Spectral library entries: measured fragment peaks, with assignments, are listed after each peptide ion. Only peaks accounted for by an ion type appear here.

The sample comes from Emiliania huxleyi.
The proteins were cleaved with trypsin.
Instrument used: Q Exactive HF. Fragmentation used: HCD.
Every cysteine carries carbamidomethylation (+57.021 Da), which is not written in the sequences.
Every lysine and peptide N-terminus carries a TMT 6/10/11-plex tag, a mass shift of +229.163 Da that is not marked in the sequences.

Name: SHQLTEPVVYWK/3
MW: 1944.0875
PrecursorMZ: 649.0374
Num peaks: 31
101.071 10 Q immonium
110.072 10 H immonium
136.076 22 Y immonium
159.092 7 W immonium
169.134 42 int PV-CO
197.129 31 int PV
227.103 7 int EP
227.634 4 b2++
230.170 100 whole tag
291.664 57 b3++
296.197 5 int PVV
317.203 12 b1+
328.151 6 int TEP
348.206 11 b4++
376.276 68 y1+
389.724 26 b5-H2O++
398.729 5 b5++
426.266 8 a2+
436.251 6 b2-H2O+
454.245 6 b6-H2O++
454.261 32 b2+
463.251 5 b6++
502.772 4 b7-H2O++
511.777 5 b7++
554.326 5 a3+
562.355 36 y2+
582.320 25 b3+
695.404 9 b4+
725.419 13 y3+
824.487 7 y4+
925.494 8 b6+
P(correct): 99%

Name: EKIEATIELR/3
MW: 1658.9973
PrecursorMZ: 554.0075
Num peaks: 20
158.093 24 y1-NH3+
175.119 57 y1+
230.170 79 whole tag
271.177 14 y2-NH3+
286.174 14 int ATI
288.203 100 y2+
331.218 8 a1+
358.739 13 b2++
359.213 9 b1+
415.281 8 b3++
479.803 45 b4++
515.321 34 b5++
556.840 29 b6-H2O++
565.845 34 b6++
613.383 9 b7-H2O++
622.386 10 b7++
651.403 6 y9++
686.909 16 b8++
702.418 8 y6+
831.457 5 y7+
P(correct): 99%

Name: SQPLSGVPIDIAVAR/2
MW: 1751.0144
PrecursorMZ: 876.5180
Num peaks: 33
158.093 10 y1-NH3+
169.134 4 int VP-CO
171.113 3 int AV
175.119 29 y1+
183.150 15 int PL-CO
185.129 6 int IA
197.129 3 int VP
201.123 4 int LS
211.144 7 int PL
229.130 9 y2-NH3+
230.170 100 whole tag
246.156 4 y2+
289.208 14 a1+
300.156 3 int DIA
317.203 37 b1+
326.171 26 int PID
416.262 5 y4+
417.266 20 a2+
427.250 10 b2-H2O+
445.261 37 b2+
510.292 4 int PIDIA
529.346 51 y5+
542.315 4 b3+
627.404 5 a4+
655.398 8 b4+
742.430 4 b5+
799.451 10 b6+
854.510 12 y8+
870.524 5 a7+
898.520 15 b7+
1010.599 4 y10+
1097.630 3 y11+
1307.767 6 y13+
P(correct): 99%

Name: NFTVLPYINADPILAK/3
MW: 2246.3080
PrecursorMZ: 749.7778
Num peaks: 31
120.081 31 F immonium
136.076 48 Y immonium
158.093 9 int NA-CO
183.150 79 int LP-CO
185.092 6 int DP-CO
186.088 16 int NA
211.144 36 int LP
213.087 7 int DP
228.135 10 int IN
230.171 100 whole tag
233.129 47 int PY-CO
261.124 36 int PY
324.229 5 int PIL
326.171 4 int DPI
344.214 14 b1+
374.208 5 int LPY
376.276 88 y1+
447.313 89 y2+
463.287 8 a2+
488.250 5 int PYIN
491.282 13 b2+
560.398 64 y3+
574.320 14 b3-H2O+
592.330 32 b3+
663.404 8 a4+
673.386 8 b4-H2O+
673.482 8 y4+
691.398 47 b4+
770.535 23 y5+
804.483 33 b5+
1064.600 5 b7+
P(correct): 99%